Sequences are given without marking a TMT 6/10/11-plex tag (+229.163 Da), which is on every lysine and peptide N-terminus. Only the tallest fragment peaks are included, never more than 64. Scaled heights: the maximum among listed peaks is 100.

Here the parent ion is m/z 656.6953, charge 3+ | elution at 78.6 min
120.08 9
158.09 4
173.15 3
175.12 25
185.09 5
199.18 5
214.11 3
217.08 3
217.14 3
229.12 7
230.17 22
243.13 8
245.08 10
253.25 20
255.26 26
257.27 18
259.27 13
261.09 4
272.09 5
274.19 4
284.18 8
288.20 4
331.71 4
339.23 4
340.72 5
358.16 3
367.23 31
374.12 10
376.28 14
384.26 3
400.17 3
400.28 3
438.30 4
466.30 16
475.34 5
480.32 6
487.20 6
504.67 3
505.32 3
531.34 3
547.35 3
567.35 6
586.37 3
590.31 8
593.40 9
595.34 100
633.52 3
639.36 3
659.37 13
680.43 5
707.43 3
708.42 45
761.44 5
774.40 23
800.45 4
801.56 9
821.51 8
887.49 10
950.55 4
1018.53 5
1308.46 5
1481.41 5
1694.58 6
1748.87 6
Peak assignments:
y(1)	175.12
y(2)	288.20
y(5)	659.37
y(6)	774.40
y(7)	887.49
y(8)	1018.53
b(1)	367.23
b(2)	466.30
b(3)	595.34
b(4)	708.42
b(5)	821.51
b(6)	950.55
y(1)-NH3	158.09
y(3)-NH3	384.26
a(1)	339.23
a(2)	438.30
a(3)	567.35
a(4)	680.43
internal-DE-CO	217.08
internal-VE	229.12
internal-EI	243.13
internal-DE	245.08
internal-EM	261.09
internal-IDE	358.16
internal-DEE	374.12
internal-IDEE	487.20
cleaved tag	230.17
Peptide: HVEIIEMIDEELIR
Confidence in the match: 0.99
Mods: only the fixed ones
Molecular formula: C84[13C]4H147N20[15N]O27S
Protein's organism: Pisum sativum
Neutral mass: 1967.064 Da

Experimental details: The sample comes from Lathyrus oleraceus subsp. oleraceus. Yellow pea seeds were treated with radio frequency processing and the protein isolate was analysed by TMT-labelled global proteomics. Runs are fractions of two TMT plexes; the mixed conditions are labelled within each run. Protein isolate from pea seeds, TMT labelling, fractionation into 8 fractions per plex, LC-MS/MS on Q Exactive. Conditions of this sample: material: seed protein isolate. The enzyme used for digestion was trypsin. Acquisition was done on Q Exactive.